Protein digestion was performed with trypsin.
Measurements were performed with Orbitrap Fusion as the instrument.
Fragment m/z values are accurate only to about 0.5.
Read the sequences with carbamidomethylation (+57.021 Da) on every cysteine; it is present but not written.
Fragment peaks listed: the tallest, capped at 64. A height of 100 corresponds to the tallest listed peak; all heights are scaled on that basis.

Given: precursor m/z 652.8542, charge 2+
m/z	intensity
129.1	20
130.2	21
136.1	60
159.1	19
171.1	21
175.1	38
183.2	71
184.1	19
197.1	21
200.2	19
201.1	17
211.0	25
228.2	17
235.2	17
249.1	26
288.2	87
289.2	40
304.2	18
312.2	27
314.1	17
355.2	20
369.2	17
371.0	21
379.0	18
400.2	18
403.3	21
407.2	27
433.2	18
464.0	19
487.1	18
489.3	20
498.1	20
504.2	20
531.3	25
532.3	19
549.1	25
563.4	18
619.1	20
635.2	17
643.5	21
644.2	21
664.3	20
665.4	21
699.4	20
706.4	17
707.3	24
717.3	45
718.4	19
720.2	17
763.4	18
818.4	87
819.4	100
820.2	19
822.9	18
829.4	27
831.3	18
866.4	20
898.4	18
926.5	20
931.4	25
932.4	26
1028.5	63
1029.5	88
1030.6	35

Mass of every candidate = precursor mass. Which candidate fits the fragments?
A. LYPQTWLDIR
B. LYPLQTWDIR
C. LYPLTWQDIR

Pick C, LYPLTWQDIR.

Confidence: very high, 99%
Peak identities: imm(Y) at 136.1; imm(W) at 159.1; y1 at 175.1; a2 at 249.1; y2 at 288.2; y3 at 403.3; b4 at 487.1; y4 at 531.3; y5-H2O at 699.4; y5 at 717.3; y5 M+1 at 718.4; y6 at 818.4; y7 at 931.4; y8 at 1028.5